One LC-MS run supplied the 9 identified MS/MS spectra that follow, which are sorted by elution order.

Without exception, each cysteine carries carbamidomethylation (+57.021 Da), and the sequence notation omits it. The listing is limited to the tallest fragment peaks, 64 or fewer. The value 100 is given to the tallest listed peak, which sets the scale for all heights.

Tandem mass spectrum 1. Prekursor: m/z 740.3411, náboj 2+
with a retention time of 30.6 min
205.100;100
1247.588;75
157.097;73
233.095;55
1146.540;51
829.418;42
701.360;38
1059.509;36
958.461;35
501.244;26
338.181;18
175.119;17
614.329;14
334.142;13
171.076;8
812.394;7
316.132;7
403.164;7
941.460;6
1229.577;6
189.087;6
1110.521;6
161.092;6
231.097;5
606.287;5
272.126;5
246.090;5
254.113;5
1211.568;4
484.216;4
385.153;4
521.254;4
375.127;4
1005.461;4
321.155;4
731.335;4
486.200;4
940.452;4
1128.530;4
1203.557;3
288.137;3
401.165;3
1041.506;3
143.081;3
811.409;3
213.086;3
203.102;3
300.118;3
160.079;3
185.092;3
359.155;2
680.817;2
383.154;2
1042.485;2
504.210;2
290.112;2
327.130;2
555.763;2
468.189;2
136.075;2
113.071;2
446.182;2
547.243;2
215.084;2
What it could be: {"TMTSTEQSLYYR": "99%"}
Formula: C63H98N16O23S
Intensity explained: 79%
Precursor neutral mass: 1478.668 Da
Ion assignments:
ion	m/z
imm. Y	136.08
int(TS-CO)	161.09
int(TS-H2O)	171.08
y1	175.12
int(TS)	189.09
int(TE-CO)	203.10
a2	205.10
int(TE-H2O)	213.09
b2-H2O	215.08
int(TE)	231.10
b2	233.10
b3-H2O	316.13
y2-NH3	321.16
b3	334.14
y2	338.18
int(TEQ)	359.16
b4-H2O	403.16
y3-NH3	484.22
y3	501.24
b5-H2O	504.21
y8-H2O 2+	521.25
y4	614.33
y11-H2O 2+	680.82
y5	701.36
precursor-H2O 2+	731.34
y6-H2O	811.41
y6-NH3	812.39
y6	829.42
y7-H2O	940.45
y7	958.46
y8-H2O	1041.51
y8-NH3	1042.49
y8	1059.51
y9-H2O	1128.53
y9	1146.54
y10-H2O	1229.58
y10	1247.59

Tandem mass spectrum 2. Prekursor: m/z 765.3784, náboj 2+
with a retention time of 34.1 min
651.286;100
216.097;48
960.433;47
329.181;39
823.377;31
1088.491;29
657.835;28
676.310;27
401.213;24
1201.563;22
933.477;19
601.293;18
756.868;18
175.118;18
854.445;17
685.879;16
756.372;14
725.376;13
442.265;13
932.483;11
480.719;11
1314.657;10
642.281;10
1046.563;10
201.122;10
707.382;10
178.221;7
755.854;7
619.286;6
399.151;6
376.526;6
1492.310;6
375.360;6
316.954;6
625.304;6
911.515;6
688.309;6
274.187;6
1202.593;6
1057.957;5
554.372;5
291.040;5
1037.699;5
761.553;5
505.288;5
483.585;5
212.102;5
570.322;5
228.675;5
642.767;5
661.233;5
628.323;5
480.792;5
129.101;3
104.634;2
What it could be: {"SQILQHFGSMPER": "99%"}
Formula: C66H104N20O20S
Intensity explained: 56%
Precursor neutral mass: 1528.742 Da
Ion assignments:
ion	m/z
y1	175.12
b2	216.10
b3	329.18
y3	401.21
b4	442.27
y8 2+	480.72
b5	570.32
y10 2+	601.29
y5	619.29
y11 2+	657.84
y6	676.31
b6	707.38
precursor-H2O 2+	756.37
precursor-NH3 2+	756.87
y7	823.38
b7	854.45
y8	960.43
y9	1088.49
y10	1201.56
y11	1314.66

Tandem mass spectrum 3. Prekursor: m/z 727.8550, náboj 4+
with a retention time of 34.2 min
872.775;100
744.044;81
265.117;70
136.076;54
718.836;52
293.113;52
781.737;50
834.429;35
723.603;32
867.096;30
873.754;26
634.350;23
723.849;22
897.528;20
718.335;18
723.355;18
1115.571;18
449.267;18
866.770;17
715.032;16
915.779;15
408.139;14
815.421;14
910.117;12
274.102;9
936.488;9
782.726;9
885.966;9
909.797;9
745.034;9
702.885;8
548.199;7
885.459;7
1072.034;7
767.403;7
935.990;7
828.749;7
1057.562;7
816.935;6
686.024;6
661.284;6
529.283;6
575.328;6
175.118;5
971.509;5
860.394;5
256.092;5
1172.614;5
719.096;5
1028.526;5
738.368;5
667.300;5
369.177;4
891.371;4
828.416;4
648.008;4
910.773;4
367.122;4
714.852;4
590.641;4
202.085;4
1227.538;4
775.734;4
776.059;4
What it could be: {"YEDGTISSNATHVEHPLCPPKPGFVR": "99%"}
Formula: C128H194N36O40S
Intensity explained: 76%
Precursor neutral mass: 2907.391 Da
Ion assignments:
ion	m/z
imm. Y	136.08
y1	175.12
int(DGT-H2O)	256.09
a2	265.12
int(DGT)	274.10
b2	293.11
b3	408.14
y8 2+	449.27
y9 2+	529.28
b5-H2O	548.20
y5	575.33
y15 3+	590.64
y11 2+	634.35
y17 3+	648.01
b6-H2O	661.28
y18 3+	686.02
y12 2+	702.89
y19 3+	715.03
precursor-H2O 4+	723.36
precursor-NH3 4+	723.60
precursor-NH3 4+ 13C	723.85
y20 3+	744.04
y13 2+	767.40
y21 3+	781.74
y22 3+	815.42
y14 2+	816.94
y23 3+	834.43
y24 3+	872.78
y15 2+	885.46
y15 2+ 13C	885.97
y8	897.53
y25 3+	915.78
y16 2+	935.99
y16 2+ 13C	936.49
y17 2+	971.51
y18 2+	1028.53
y9	1057.56
y19 2+	1072.03
y20 2+	1115.57

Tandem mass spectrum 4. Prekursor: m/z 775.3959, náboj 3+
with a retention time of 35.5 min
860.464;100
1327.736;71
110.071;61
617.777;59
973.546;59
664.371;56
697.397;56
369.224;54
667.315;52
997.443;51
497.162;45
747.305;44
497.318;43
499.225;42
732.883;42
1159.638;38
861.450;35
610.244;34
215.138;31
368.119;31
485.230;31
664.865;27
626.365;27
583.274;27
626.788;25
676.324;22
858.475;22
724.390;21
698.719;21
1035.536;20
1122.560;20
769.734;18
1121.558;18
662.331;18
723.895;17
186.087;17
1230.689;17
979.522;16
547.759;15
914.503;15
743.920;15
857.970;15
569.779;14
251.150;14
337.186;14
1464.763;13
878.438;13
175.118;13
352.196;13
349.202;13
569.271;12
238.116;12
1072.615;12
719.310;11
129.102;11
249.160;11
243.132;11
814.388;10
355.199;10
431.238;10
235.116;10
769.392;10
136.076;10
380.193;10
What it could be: {"DDHELHIHPASVLYAEKPPR": "99%"}
Formula: C104H158N30O31
Intensity explained: 77%
Precursor neutral mass: 2323.166 Da
Ion assignments:
ion	m/z
imm. H	110.07
imm. Y	136.08
y1	175.12
int(EL-CO)	215.14
int(HP)	235.12
int(EL)	243.13
y4 2+	249.16
int(LH)	251.15
int(EKP-H2O)	337.19
y6 2+	349.20
y3-NH3	352.20
int(EKP)	355.20
b3	368.12
y3	369.22
int(HEL)	380.19
b4	497.16
y4	497.32
b8 2+	499.23
b9 2+	547.76
b10 2+	583.27
b5	610.24
b11-H2O 2+	617.78
y5	626.37
b11 2+	626.79
y12 2+	664.37
b12-H2O 2+	667.32
b12 2+	676.32
y6	697.40
a6	719.31
y13-H2O 2+	723.90
y13-NH3 2+	724.39
b6	747.31
precursor-H2O 3+	769.39
b14 2+	814.39
y15 2+	857.97
y15 2+ 13C	858.48
y7	860.46
y16 2+	914.50
y8	973.55
b8	997.44
y9	1072.62
y10	1159.64
y11	1230.69
y12	1327.74

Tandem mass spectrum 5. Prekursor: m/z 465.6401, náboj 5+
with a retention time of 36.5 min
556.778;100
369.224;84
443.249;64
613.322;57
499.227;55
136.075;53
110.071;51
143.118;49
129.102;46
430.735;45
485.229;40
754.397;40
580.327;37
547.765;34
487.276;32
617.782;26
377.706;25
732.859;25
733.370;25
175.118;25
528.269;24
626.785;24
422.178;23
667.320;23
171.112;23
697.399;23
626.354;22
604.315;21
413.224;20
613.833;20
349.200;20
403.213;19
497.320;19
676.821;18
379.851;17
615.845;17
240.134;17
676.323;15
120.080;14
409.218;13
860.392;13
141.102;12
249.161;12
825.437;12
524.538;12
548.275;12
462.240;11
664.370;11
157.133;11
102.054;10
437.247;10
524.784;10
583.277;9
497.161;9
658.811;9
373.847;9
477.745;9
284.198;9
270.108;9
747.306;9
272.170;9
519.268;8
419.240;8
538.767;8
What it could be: {"DDHELHIHPASVLYAEKPPR": "99%"}
Formula: C104H158N30O31
Intensity explained: 50%
Precursor neutral mass: 2323.164 Da
Ion assignments:
ion	m/z
imm. E	102.05
imm. H	110.07
imm. Y	136.08
y1	175.12
y4 2+	249.16
y2	272.17
y6 2+	349.20
y3	369.22
int(IHPA)	419.24
y7 2+	430.74
y12 3+	443.25
precursor-NH3 5+	462.24
y8 2+	487.28
b4	497.16
y4	497.32
b8 2+	499.23
y10 2+	580.33
b10 2+	583.28
y11 2+	615.85
b11-H2O 2+	617.78
y5	626.35
b11 2+	626.79
y12 2+	664.37
b12-H2O 2+	667.32
b12 2+	676.32
b12 2+ 13C	676.82
y6	697.40
b13 2+	732.86
b6	747.31
b7	860.39

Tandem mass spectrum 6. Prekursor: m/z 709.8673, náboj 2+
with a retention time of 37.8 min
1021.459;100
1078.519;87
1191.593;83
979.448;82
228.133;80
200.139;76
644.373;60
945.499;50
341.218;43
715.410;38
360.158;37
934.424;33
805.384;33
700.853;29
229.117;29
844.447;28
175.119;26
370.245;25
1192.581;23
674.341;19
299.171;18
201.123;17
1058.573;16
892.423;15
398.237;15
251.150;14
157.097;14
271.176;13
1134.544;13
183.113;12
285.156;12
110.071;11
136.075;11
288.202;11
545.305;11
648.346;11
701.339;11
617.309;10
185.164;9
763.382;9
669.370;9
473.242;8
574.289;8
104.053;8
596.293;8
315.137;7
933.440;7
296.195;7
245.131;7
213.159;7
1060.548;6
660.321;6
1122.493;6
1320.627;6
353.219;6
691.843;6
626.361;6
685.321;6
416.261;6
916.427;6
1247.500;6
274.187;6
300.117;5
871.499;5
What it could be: {"NIIVSEDTQMIR": "99%"}
Formula: C59H103N17O21S
Intensity explained: 43%
Precursor neutral mass: 1417.720 Da
Ion assignments:
ion	m/z
imm. M	104.05
y1	175.12
int(IV-CO)	185.16
a2	200.14
int(IV)	213.16
b2	228.13
int(MI)	245.13
y2-NH3	271.18
y2	288.20
b3	341.22
y5	648.35
precursor-H2O 2+	700.85
y6	763.38
y7	892.42
y8	979.45
y9	1078.52
y10	1191.59
Probably mixed in: VGAGLSEMEQQIR, charge 2, m/z 709.36; its peaks: b2 157.10, b4 285.16, b5 398.24, y3 416.26, y7 933.44

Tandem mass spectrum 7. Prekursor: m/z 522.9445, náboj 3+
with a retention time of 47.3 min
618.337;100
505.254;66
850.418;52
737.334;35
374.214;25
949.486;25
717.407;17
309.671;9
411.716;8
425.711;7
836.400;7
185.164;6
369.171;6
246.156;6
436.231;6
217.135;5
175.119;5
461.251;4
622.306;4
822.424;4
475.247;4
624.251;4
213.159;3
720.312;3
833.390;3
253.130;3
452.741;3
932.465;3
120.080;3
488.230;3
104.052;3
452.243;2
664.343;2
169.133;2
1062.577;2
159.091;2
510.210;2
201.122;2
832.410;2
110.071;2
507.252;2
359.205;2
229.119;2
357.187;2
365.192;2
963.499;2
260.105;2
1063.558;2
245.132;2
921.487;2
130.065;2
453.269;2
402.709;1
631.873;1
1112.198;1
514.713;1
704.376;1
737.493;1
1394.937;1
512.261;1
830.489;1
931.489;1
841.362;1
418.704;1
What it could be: {"INHAWDLVLMQAR": "99%"}
Formula: C70H111N21O18S
Intensity explained: 88%
Precursor neutral mass: 1565.812 Da
Ion assignments:
ion	m/z
imm. M	104.05
imm. H	110.07
imm. W	159.09
y1	175.12
int(LV-CO)	185.16
int(DL-CO)	201.12
int(LV)	213.16
int(LM-CO)	217.14
int(DL)	229.12
int(LM)	245.13
y2	246.16
y4 2+	253.13
int(MQ)	260.11
y5 2+	309.67
y3-NH3	357.19
y6 2+	359.21
b3	365.19
b6 2+	369.17
y3	374.21
b7 2+	425.71
b4	436.23
b8 2+	475.25
y4-NH3	488.23
y4	505.25
int(HAWD)	510.21
y5	618.34
b5	622.31
y6	717.41
b6-NH3	720.31
b6	737.33
a7	822.42
y7	830.49
b7-H2O	832.41
b7-NH3	833.39
b7	850.42
a8	921.49
b8-NH3	932.47
b8	949.49
b9	1062.58

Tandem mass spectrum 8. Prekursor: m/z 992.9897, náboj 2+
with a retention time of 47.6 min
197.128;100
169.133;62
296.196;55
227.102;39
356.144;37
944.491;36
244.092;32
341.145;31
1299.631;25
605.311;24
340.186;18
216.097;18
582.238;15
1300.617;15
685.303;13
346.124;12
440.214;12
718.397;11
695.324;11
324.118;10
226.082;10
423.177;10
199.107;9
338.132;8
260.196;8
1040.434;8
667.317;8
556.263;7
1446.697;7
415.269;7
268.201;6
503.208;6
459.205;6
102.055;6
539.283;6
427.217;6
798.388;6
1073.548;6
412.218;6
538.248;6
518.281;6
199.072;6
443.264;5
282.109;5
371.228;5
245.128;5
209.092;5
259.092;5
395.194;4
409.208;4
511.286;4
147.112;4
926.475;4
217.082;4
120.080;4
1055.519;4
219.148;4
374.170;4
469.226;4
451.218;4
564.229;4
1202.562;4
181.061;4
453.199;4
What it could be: {"NEPVVFPEEPEISEELK": "99%"}
Formula: C89H137N19O32
Intensity explained: 58%
Precursor neutral mass: 1983.965 Da
Ion assignments:
ion	m/z
imm. E	102.06
imm. F	120.08
y1	147.11
a2	216.10
b2-H2O	226.08
b2	244.09
y2	260.20
int(PVV)	296.20
b3-NH3	324.12
int(PEE-H2O)	338.13
int(PEI)	340.19
b3	341.15
int(SEE)	346.12
int(PEE)	356.14
y3-H2O	371.23
int(FPE)	374.17
a4	412.22
int(PEIS)	427.22
b4	440.21
int(PVVF)	443.26
int(PEEP)	453.20
int(EISE)	459.21
int(EPEI)	469.23
a5	511.29
y4	518.28
b5	539.28
int(PEISE)	556.26
int(PEEPE)	582.24
y5	605.31
int(PEISEE)	685.30
int(PEEPEI)	695.32
y6	718.40
y8-H2O	926.48
y8	944.49
y9-H2O	1055.52
y11	1299.63
y12	1446.70

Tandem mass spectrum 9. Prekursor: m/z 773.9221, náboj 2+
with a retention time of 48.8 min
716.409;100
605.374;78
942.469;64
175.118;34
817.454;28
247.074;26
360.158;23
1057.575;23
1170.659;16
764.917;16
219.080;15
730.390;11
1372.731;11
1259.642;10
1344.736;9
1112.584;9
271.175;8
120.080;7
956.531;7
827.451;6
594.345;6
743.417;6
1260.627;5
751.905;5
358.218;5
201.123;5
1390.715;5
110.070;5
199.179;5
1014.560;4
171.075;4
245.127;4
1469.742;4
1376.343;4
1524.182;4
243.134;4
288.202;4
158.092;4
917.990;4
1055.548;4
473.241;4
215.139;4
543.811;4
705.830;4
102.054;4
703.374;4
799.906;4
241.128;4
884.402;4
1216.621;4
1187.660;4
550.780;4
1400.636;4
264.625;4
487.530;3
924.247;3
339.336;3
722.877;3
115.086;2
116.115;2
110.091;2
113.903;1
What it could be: {"DMIITRPDIGFLR": "99%"}
Formula: C69H115N19O19S
Intensity explained: 80%
Precursor neutral mass: 1545.830 Da
Ion assignments:
ion	m/z
imm. F	120.08
y1-NH3	158.09
y1	175.12
int(IT)	215.14
a2	219.08
b2	247.07
y2-NH3	271.18
y2	288.20
int(MII)	358.22
b3	360.16
b4	473.24
y10 2+	594.35
y5	605.37
y6-NH3	703.37
y12 2+	716.41
b6	730.39
precursor-H2O 2+	764.92
y7	817.45
b8	942.47
y8-NH3	956.53
b9	1055.55
y9-NH3	1057.58
b10	1112.58
y10-NH3	1170.66
b11	1259.64
a12	1344.74
b12	1372.73

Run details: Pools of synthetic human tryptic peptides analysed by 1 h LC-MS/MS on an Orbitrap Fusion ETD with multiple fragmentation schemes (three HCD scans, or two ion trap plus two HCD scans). Sample conditions: run type: standard. Acquired with HCD fragmentation. Source: synthetic peptides.